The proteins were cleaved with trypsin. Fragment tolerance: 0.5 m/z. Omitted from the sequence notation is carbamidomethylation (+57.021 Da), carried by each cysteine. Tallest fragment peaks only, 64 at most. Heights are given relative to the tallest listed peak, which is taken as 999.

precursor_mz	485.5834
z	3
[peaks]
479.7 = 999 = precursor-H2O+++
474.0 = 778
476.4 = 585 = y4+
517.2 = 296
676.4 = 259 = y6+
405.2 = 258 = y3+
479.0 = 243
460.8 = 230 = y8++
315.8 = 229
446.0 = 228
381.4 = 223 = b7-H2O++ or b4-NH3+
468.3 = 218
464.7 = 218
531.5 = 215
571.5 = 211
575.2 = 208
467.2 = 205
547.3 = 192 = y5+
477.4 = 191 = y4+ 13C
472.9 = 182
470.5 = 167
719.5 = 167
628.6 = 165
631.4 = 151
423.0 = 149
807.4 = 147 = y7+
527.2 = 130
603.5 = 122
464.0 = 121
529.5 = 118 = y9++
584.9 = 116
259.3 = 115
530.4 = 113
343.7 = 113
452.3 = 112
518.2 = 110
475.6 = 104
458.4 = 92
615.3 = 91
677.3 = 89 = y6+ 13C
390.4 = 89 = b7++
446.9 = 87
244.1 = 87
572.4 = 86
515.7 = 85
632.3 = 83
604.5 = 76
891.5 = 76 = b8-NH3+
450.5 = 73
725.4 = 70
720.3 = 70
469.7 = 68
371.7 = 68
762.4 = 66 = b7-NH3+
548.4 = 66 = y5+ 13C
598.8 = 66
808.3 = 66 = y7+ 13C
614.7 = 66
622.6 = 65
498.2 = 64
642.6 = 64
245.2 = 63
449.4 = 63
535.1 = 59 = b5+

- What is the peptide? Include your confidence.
  QGLVHIMEAATER
Confidence: confident, 99%

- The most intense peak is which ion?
  m/z 479.7 is assigned as precursor-H2O+++, that is, the whole peptide after loss of water.

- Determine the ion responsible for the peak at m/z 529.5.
  The ion observed at m/z 529.5 is y9++. It represents the last 9 residues (HIMEAATER), charge 2+.

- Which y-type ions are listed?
  y3, y4, y5, y6, y7, y8 and y9.

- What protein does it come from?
  Uncharacterized protein (CHLRE_05g231000v5, A0A2K3DRY7), residues 164 to 176.